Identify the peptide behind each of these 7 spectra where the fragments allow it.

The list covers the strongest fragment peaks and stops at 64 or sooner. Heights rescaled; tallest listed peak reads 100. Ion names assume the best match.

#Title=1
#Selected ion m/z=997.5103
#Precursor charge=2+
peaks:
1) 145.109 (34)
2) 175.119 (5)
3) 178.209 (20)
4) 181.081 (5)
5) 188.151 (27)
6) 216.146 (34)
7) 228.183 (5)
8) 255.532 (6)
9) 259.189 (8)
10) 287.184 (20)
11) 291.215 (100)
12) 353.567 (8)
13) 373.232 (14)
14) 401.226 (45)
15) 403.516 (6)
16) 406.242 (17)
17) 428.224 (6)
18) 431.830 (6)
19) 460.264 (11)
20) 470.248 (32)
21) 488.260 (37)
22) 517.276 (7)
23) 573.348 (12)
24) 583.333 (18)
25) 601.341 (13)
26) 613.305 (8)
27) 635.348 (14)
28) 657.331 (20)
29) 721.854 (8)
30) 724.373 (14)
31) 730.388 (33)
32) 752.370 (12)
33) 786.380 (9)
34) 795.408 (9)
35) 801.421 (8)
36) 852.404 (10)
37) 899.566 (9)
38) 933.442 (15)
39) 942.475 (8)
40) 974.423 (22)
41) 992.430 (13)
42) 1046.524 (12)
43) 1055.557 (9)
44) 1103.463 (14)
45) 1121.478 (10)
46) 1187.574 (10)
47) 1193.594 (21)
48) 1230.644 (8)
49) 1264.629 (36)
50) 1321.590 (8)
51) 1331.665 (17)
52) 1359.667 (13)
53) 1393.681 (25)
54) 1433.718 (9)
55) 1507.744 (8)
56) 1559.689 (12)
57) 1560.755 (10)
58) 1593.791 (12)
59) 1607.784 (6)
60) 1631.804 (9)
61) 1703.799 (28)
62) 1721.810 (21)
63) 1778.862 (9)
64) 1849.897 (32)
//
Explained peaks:
| m/z | ion |
|---|---|
| 291.215 | y1 |
| 401.226 | b3 |
| 488.260 | b4 |
| 1264.629 | y9 |
| 216.146 | b1 |
| 145.109 | tag ion |
| 730.388 | b6 |
| 470.248 | b4-18 |
| 1703.799 | b14 |
| 188.151 | a1 |
| 1393.681 | y10 |
| 1193.594 | y8 |
| 287.184 | b2 |
| 583.333 | b5-18 |
| 406.242 | y2 |
| 1331.665 | a11 |
| 933.442 | y6 |
| 635.348 | y4 |
| 373.232 | a3 |
| 1359.667 | b11 |
| 601.341 | b5 |
| 1046.524 | y7 |
| 573.348 | a5 |
| 1593.791 | y12 |
| 460.264 | a4 |
| 786.380 | y5 |
| 1778.862 | y14 |
| 801.421 | b7 |
| 259.189 | a2 |
| 517.276 | y3-17 |
Match: (+144.10)-AANSLEAFIFETQDK(+144.10) with a sodium ion in place of a proton (+21.982 Da); the site is not settled
Reliability: 90%
Next best: none
From protein: Hypoxia up-regulated protein 1 (Hyou1, Q9JKR6)

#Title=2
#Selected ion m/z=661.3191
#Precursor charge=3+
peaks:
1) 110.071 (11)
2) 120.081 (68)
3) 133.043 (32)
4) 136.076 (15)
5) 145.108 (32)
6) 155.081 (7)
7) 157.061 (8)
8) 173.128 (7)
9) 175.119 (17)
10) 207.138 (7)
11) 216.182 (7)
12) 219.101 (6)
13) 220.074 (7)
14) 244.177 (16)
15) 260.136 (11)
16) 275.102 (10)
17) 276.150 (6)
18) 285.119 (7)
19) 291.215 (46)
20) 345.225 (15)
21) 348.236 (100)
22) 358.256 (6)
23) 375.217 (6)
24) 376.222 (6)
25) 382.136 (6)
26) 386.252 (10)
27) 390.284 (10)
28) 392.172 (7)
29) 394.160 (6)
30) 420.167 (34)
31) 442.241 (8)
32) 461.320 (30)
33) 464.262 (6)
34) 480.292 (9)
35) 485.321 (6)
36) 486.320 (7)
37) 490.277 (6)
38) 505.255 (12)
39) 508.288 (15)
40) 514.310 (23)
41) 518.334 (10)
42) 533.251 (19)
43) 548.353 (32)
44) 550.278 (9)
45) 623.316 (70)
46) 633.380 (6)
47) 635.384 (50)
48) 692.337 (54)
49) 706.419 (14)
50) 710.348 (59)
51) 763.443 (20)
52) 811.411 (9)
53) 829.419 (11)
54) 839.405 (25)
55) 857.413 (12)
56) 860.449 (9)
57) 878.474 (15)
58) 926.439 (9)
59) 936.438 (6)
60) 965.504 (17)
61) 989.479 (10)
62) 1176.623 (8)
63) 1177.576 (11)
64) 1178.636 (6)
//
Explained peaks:
| m/z | ion |
|---|---|
| 348.236 | y2 |
| 623.316 | b4 |
| 120.081 | Imm-F |
| 710.348 | b5 |
| 692.337 | b5-18 |
| 635.384 | y5 |
| 291.215 | y1 |
| 133.043 | Imm-C(cam) |
| 548.353 | y4 |
| 145.108 | tag ion |
| 461.320 | y3 |
| 839.405 | b6-18 |
| 763.443 | y7 |
| 965.504 | y9 |
| 244.177 | b1 |
| 345.225 | b2 |
| 878.474 | y8 |
| 136.076 | Imm-Y |
| 508.288 | b3 |
| 706.419 | y6 |
| 857.413 | b6 |
| 829.419 | a6 |
| 480.292 | a3 |
| 216.182 | a1 |
| 490.277 | b3-18 |
Match: (+144.10)-VTYDSFC(+57.02)SN(+0.98)GASSIGK(+144.10)
Reliability: 90%
Next best: none
Calculated monoisotopic mass: 1980.9342 Da
From protein: Integrin beta-2 (Itgb2, P11835)

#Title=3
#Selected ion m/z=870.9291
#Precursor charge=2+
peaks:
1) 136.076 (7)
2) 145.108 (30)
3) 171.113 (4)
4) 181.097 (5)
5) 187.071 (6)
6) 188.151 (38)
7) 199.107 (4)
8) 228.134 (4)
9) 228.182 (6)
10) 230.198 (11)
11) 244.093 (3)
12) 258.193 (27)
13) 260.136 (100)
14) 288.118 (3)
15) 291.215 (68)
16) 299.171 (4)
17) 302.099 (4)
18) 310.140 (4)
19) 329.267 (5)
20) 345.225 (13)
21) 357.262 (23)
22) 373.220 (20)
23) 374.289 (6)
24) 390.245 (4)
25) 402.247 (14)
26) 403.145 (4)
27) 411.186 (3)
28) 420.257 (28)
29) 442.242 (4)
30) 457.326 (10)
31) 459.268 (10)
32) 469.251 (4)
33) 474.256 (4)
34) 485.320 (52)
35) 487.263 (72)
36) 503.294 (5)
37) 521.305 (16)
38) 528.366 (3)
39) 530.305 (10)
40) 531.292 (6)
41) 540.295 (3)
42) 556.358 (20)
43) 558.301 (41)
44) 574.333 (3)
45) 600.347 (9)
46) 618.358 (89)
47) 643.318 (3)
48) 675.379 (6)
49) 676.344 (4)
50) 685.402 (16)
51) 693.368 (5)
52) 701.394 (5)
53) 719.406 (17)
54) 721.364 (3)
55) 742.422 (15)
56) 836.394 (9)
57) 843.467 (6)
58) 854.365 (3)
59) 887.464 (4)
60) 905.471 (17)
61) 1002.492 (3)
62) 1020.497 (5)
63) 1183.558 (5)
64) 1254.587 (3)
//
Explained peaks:
| m/z | ion |
|---|---|
| 260.136 | b1 |
| 618.358 | y4 |
| 487.263 | b3 |
| 291.215 | y1 |
| 558.301 | b4 |
| 145.108 | tag ion |
| 420.257 | y2 |
| 373.220 | b2 |
| 905.471 | y7 |
| 719.406 | y5 |
| 521.305 | y3 |
| 402.247 | y2-18 |
| 345.225 | a2 |
| 530.305 | a4 |
| 459.268 | a3 |
| 836.394 | b6 |
| 600.347 | y4-18 |
| 136.076 | Imm-Y |
| 187.071 | internal GE |
| 1020.497 | y8 |
| 181.097 | internal TP-18 |
| 693.368 | a5 |
| 701.394 | y5-18 |
| 503.294 | y3-18 |
| 1183.558 | y9 |
| 299.171 | internal INA |
| 228.134 | internal IN |
| 199.107 | internal TP |
| 302.099 | internal N(+0.98)GE |
| 403.145 | internal N(+0.98)GET |
| 469.251 | b3-18 |
| 171.113 | internal TP-28 |
| 887.464 | y7-18 |
| 721.364 | b5 |
| 1254.587 | y10 |
| 540.295 | b4-18 |
| 1002.492 | y8-18 |
| 288.118 | internal GET |
Match: (+144.10)-DINAYN(+0.98)GETPTEK(+144.10)
Reliability: 99%
Next best: none
Calculated monoisotopic mass: 1739.8457 Da
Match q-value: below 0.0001
From protein: Peroxiredoxin-6 (Prdx6, O08709)

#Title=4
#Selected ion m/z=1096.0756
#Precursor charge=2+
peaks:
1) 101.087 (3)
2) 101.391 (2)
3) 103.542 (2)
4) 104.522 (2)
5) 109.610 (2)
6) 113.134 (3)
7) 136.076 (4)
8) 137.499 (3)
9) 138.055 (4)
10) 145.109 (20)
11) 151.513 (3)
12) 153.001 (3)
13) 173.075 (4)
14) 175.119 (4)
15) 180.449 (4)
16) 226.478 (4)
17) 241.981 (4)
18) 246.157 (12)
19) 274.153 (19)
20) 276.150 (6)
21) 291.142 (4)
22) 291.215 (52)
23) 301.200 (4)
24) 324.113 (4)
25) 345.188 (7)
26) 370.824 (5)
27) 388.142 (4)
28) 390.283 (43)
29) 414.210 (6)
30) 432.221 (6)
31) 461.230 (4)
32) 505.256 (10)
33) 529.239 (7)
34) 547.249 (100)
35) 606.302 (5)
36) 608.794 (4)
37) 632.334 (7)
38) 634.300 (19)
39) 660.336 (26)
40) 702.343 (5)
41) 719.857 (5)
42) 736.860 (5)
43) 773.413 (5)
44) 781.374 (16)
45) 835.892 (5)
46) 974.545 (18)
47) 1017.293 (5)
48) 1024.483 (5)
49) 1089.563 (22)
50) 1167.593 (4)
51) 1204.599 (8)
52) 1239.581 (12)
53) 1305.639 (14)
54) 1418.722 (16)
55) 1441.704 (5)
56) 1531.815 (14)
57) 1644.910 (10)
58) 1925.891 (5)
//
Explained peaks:
| m/z | ion |
|---|---|
| 547.249 | b4 |
| 291.215 | y1 |
| 390.283 | y2 |
| 660.336 | b5 |
| 1089.563 | y8 |
| 145.109 | tag ion |
| 274.153 | b1 |
| 1418.722 | y11 |
| 1305.639 | y10 |
| 1531.815 | y12 |
| 246.157 | a1 |
| 1239.581 | b10 |
| 1644.910 | y13 |
| 1204.599 | y9 |
| 529.239 | b4-18 |
| 345.188 | b2 |
| 632.334 | a5 |
| 414.210 | b3-18 |
| 432.221 | b3 |
| 773.413 | b6 |
Match: (+144.10)-EASDIILTDDNFTSIVK(+144.10) with a sodium ion in place of a proton (+21.982 Da); the site is not settled
Reliability: 90%
Next best: none

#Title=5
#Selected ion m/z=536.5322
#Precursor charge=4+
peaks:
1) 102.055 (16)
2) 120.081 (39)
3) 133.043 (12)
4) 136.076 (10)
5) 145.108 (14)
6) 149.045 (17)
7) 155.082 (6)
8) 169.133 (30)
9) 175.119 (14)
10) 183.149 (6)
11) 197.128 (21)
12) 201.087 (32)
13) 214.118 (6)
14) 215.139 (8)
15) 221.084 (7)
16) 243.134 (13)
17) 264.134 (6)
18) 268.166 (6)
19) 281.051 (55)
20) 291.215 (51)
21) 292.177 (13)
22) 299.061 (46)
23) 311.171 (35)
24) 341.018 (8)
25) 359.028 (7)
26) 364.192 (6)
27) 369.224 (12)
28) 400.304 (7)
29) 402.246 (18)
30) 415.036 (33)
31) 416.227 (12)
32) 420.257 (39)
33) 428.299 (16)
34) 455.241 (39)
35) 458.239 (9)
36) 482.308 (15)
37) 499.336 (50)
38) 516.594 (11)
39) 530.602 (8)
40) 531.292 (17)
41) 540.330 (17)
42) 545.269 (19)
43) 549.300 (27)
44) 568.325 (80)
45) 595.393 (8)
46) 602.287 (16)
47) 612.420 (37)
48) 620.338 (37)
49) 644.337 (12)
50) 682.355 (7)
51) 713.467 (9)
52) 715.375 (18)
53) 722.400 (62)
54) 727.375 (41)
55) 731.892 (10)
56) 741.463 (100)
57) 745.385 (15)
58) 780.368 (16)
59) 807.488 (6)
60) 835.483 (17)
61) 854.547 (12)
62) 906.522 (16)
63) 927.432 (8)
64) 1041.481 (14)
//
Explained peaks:
| m/z | ion |
|---|---|
| 568.325 | b3 |
| 722.400 | b5 |
| 291.215 | y1 |
| 120.081 | Imm-F |
| 455.241 | b2 |
| 420.257 | y2 |
| 620.338 | y4 |
| 311.171 | internal PVN |
| 549.300 | y3 |
| 402.246 | y2-18 |
| 540.330 | a3 |
| 835.483 | b6 |
| 531.292 | y3-18 |
| 906.522 | b7 |
| 780.368 | y5 |
| 102.055 | Imm-E |
| 1041.481 | y7 |
| 145.108 | tag ion |
| 292.177 | b1 |
| 133.043 | Imm-C(cam) |
| 136.076 | Imm-Y |
| 458.239 | internal PVNF |
| 927.432 | y6 |
| 807.488 | a6 |
| 268.166 | internal LPG |
Match: (+144.10)-FYLPGLAPVNFC(+57.02)AEEK(+144.10)
Reliability: 99%
Next best: none
Calculated monoisotopic mass: 2142.1063 Da
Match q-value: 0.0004
From protein: Transmembrane 9 superfamily member 2 (Tm9sf2, P58021)
Cleavage: one end was not made by the enzyme

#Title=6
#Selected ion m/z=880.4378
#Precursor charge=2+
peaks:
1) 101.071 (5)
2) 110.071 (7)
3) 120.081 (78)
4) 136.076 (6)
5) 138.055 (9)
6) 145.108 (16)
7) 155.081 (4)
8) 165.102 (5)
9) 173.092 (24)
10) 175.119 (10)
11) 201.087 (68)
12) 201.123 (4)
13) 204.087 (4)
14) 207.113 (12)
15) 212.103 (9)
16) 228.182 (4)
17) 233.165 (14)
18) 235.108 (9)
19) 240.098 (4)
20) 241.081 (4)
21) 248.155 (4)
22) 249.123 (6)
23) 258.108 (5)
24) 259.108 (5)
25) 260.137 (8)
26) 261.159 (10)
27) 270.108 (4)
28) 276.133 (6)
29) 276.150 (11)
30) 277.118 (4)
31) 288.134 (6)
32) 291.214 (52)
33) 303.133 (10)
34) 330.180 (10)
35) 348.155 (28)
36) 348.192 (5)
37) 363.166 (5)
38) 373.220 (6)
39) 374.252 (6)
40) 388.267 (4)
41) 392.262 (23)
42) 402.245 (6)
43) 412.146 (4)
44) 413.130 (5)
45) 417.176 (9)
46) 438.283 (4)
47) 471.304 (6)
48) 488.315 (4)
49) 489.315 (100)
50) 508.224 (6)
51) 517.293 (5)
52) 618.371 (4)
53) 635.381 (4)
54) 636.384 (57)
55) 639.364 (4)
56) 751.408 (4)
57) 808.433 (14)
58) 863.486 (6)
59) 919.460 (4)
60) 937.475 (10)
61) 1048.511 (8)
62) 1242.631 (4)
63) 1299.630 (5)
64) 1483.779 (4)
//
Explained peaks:
| m/z | ion |
|---|---|
| 489.315 | y3 |
| 120.081 | Imm-F |
| 201.087 | b2 |
| 636.384 | y4 |
| 291.214 | y1 |
| 348.155 | b3 |
| 173.092 | a2 |
| 392.262 | y2 |
| 145.108 | tag ion |
| 808.433 | y6 |
| 233.165 | internal FL-28 |
| 207.113 | internal SF-28 |
| 937.475 | y7 |
| 261.159 | internal FL |
| 330.180 | internal FLS-18 |
| 235.108 | internal SF |
| 417.176 | internal GDFP |
| 1048.511 | y8-17 |
| 276.133 | internal FQ |
| 374.252 | y2-18 |
| 249.123 | internal EF-28 |
| 471.304 | y3-18 |
| 1299.630 | y10 |
| 101.071 | Imm-Q |
| 363.166 | internal SFQ |
| 348.192 | internal FLS |
| 258.108 | internal QE |
| 259.108 | internal EF-18 |
| 240.098 | internal QE-18 |
| 201.123 | internal LS |
| 618.371 | y4-18 |
| 919.460 | y7-18 |
| 277.118 | internal EF |
| 751.408 | y5 |
Match: AEFLSFQEGDFPTK(+144.10)
Reliability: 99%
Next best: none
Calculated monoisotopic mass: 1758.8587 Da
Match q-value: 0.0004
From protein: Acrosin-binding protein (Acrbp, Q3V140)

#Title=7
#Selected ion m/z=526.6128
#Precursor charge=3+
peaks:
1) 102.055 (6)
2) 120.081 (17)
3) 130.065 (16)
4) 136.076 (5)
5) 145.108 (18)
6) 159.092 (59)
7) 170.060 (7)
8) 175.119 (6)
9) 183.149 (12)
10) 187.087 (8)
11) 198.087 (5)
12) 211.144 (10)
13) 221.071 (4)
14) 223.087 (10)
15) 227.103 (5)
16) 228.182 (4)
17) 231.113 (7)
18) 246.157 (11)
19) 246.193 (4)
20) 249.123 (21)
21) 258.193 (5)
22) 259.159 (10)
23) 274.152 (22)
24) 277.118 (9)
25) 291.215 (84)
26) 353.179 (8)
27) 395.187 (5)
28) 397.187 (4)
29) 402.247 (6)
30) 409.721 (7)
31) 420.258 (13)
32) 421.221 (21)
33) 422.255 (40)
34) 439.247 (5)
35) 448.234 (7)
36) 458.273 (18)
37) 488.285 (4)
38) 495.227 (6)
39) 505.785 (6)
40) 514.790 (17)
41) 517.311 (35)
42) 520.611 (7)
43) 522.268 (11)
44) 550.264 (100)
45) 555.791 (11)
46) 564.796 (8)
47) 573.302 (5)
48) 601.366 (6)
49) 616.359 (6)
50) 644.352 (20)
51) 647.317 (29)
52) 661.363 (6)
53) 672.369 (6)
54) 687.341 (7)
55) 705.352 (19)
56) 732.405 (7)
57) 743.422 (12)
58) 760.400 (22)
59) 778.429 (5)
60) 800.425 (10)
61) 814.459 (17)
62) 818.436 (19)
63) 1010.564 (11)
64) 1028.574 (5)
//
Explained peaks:
| m/z | ion |
|---|---|
| 550.264 | b3 |
| 291.215 | y1 |
| 159.092 | Imm-W |
| 422.255 | y2 |
| 647.317 | b4 |
| 274.152 | b1 |
| 760.400 | b5 |
| 421.221 | b2 |
| 249.123 | internal FE-28 |
| 705.352 | y4 |
| 818.436 | y5 |
| 145.108 | tag ion |
| 120.081 | Imm-F |
| 514.790 | y7^2 |
| 183.149 | internal PL-28 |
| 246.157 | a1 |
| 522.268 | a3 |
| 211.144 | internal PL |
| 277.118 | internal FE |
| 353.179 | y4^2 |
| 687.341 | y4-18 |
| 732.405 | a5 |
| 409.721 | y5^2 |
| 520.611 | prec-18^3 |
| 102.055 | Imm-E |
| 227.103 | internal EP |
| 1028.574 | y7 |
| 397.187 | internal LN(-17.03)W |
Match: (+144.10)-EFEPLLN(-17.03)WMK(+144.10)
Reliability: 70%
Next best: none

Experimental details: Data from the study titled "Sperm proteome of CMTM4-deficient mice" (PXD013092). The sample material stems from Mus musculus. Sample conditions: material: sperm; itraq mix: Cmtm4 knockout and wild type. Digestion of the proteins employed trypsin. Analysis was carried out on Q Exactive.